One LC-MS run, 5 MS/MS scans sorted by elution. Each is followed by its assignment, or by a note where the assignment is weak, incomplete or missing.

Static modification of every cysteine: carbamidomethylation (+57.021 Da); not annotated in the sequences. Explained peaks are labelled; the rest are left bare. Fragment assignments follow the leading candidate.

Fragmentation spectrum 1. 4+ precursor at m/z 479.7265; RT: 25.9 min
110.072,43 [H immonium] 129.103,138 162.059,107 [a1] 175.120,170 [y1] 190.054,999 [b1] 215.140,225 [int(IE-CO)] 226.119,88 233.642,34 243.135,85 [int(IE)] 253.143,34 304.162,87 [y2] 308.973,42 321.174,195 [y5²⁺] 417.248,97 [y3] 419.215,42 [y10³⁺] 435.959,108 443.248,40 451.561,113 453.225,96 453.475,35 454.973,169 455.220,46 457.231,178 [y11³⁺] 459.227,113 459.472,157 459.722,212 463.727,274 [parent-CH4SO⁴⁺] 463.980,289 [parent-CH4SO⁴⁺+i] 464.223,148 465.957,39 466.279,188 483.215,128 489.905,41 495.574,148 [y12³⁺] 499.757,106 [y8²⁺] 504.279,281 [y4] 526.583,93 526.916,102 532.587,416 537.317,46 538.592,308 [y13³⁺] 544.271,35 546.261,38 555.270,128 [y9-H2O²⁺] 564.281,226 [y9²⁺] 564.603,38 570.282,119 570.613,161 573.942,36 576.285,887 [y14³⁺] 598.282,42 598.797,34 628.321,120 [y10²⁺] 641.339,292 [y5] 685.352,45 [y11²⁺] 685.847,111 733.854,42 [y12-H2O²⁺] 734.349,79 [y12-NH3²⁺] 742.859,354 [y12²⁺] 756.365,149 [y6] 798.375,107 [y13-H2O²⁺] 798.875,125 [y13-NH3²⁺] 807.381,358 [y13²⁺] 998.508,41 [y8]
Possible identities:
1. [+42.0106]-M[+15.9949]IEDNKENKDHSLER (confidence 99%)
Explained intensity: 67%; Organism: Homo sapiens

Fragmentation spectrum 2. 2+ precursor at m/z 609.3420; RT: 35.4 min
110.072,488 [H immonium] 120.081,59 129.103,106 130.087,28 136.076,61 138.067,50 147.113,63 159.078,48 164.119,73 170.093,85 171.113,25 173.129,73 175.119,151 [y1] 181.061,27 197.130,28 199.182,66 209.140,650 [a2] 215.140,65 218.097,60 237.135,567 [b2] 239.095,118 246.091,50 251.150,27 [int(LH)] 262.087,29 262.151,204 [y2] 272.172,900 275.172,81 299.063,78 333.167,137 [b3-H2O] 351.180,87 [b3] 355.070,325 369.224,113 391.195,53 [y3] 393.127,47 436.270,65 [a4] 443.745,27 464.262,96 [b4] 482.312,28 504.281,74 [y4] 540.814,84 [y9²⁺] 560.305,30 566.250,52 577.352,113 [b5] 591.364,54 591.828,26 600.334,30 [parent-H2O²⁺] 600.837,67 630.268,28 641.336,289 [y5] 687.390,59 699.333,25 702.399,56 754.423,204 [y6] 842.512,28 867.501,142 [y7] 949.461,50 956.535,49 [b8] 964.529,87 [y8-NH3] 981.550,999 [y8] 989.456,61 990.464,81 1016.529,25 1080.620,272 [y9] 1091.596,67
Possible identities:
1. HVNLLHIESR (confidence 99%)
Explained intensity: 59%; Organism: Homo sapiens

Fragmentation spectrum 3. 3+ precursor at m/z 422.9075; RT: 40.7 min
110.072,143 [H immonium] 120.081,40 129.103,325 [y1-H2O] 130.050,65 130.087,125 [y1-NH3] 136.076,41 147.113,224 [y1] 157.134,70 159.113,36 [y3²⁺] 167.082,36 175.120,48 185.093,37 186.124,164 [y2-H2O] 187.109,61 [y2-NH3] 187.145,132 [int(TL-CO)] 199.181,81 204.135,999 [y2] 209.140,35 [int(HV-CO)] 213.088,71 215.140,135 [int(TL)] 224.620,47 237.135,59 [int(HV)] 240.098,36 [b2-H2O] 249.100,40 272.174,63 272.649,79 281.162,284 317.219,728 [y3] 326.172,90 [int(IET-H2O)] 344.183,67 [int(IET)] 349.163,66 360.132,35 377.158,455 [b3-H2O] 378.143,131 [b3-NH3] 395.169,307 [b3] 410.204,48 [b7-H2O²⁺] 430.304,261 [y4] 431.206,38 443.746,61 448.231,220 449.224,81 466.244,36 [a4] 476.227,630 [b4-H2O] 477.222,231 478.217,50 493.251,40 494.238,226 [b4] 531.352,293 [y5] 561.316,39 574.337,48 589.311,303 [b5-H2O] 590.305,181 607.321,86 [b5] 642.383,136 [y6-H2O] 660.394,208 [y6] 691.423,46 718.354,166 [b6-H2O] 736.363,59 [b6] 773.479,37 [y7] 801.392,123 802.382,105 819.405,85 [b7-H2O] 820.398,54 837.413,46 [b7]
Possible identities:
1. Q[+0.9840]QHVIETLIGK (confidence 55%)
2. QQ[+0.9840]HVIETLIGK (confidence 45%)
Organism: Homo sapiens

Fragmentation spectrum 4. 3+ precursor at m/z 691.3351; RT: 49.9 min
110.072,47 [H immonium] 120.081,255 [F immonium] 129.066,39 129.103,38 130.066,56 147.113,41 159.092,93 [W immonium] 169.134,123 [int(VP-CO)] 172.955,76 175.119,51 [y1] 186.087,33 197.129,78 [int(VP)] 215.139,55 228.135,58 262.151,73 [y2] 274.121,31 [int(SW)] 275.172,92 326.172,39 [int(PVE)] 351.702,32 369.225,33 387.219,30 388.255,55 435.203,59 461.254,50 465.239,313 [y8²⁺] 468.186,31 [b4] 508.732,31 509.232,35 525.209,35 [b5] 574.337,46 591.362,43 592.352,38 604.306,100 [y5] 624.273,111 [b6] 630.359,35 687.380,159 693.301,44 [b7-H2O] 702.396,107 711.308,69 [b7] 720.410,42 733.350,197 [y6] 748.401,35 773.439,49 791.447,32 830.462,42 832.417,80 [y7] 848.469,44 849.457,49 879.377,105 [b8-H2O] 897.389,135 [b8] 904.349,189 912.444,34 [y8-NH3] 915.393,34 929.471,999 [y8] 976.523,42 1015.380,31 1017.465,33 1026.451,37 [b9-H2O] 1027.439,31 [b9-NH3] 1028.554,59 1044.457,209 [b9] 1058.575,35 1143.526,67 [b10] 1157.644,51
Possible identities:
1. NSHEGVSWFVPVENVESR (confidence 99%)
Explained intensity: 63%; Organism: Homo sapiens

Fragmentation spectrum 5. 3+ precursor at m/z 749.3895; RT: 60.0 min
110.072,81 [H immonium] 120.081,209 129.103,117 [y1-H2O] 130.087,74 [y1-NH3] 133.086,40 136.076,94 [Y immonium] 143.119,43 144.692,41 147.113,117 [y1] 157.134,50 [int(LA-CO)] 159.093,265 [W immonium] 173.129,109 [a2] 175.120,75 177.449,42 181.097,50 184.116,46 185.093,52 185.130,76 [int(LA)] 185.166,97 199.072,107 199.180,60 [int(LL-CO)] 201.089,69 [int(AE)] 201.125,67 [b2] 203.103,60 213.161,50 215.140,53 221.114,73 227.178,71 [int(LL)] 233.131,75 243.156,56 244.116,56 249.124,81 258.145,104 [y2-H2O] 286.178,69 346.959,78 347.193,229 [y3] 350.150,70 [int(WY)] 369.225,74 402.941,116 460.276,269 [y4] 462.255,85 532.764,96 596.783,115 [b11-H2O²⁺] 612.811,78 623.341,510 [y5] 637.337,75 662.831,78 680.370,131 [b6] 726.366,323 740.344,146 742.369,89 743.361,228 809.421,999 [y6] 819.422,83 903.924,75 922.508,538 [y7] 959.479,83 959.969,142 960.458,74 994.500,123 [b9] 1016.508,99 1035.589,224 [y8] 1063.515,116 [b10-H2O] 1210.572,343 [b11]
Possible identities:
1. LSTHLQQEGSELLWYLAEK with an M+1 precursor (confidence 90%)
Explained intensity: 60%; Organism: Homo sapiens

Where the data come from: Species of origin: Homo sapiens. enzyme=trypsin. Acquired with HCD fragmentation.